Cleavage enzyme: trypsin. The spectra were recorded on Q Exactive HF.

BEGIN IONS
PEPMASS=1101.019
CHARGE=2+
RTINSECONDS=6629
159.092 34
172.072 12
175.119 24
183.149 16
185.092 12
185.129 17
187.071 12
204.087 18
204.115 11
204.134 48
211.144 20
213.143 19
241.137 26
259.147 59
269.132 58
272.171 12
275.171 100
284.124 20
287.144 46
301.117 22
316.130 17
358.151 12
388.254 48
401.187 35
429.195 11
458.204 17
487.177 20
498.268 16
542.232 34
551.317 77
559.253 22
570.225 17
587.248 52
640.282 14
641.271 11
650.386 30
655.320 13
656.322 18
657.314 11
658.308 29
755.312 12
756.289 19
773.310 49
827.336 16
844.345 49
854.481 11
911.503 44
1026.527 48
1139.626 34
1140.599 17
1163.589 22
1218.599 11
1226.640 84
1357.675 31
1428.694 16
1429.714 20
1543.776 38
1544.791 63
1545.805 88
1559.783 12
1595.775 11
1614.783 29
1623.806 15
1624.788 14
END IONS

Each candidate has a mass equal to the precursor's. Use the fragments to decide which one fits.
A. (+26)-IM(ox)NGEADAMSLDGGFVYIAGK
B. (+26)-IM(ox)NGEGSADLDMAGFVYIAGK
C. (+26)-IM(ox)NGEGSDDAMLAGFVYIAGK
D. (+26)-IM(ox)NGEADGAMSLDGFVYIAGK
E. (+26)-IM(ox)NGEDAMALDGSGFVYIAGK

Which one? A, (+26)-IM(ox)NGEADAMSLDGGFVYIAGK.

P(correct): 85%
Ion assignments: int(NG) (172.07) | int(IA) (185.13) | int(GE) (187.07) | y2 (204.13) | a2 (259.15) | b2-H2O (269.13) | y3 (275.17) | b2 (287.14) | y4 (388.25) | b3 (401.19) | b4 (458.20) | y5 (551.32) | a5 (559.25) | b5-NH3 (570.23) | b5 (587.25) | b6-H2O (640.28) | b6-NH3 (641.27) | y6 (650.39) | b7-H2O (755.31) | b7-NH3 (756.29) | b7 (773.31) | b8-NH3 (827.34) | b8 (844.35) | y8 (854.48) | y9 (911.50) | y10 (1026.53) | y11 (1139.63) | y12 (1226.64) | y13 (1357.68) | y14 (1428.69) | y16 (1614.78)